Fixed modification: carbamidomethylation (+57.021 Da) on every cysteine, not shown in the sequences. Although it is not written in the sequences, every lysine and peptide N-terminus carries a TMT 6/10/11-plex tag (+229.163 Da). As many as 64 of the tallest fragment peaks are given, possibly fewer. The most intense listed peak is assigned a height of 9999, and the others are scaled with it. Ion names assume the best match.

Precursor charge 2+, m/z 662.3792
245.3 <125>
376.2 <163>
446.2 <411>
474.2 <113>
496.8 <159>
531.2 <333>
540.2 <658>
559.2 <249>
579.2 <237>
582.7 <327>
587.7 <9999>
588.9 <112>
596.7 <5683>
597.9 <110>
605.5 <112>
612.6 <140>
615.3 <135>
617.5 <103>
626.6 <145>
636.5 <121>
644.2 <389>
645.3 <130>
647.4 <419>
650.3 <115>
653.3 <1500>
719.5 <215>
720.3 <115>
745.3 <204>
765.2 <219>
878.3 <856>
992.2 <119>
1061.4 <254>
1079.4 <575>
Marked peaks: 446.2 -> y5; 559.2 -> y6 +I; 745.3 -> y7 +W; 579.2 -> b3 +YSV; 765.2 -> b4 +W; 878.3 -> b5 +I; 1079.4 -> b8 +GGS; 1061.4 -> b8-H2O; 653.3 -> parent-H2O 2+
Hits: {"YSVWIGGSIL": 0.90}
Chemical formula: C61[13C]4H99N12[15N]O16
Monoisotopic mass: 1322.7437 Da
Precursor error: +0.1 ppm
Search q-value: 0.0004
Termini: one end was not made by the enzyme
Stretches of unproven order: Y1-V3, G6-S8

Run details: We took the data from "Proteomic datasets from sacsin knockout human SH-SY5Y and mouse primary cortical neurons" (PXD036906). The sample analysed here came from Mus musculus. Proteolysis: trypsin. Precursors were fragmented using CID. Fragment masses are of low resolution, good to about 0.5 m/z.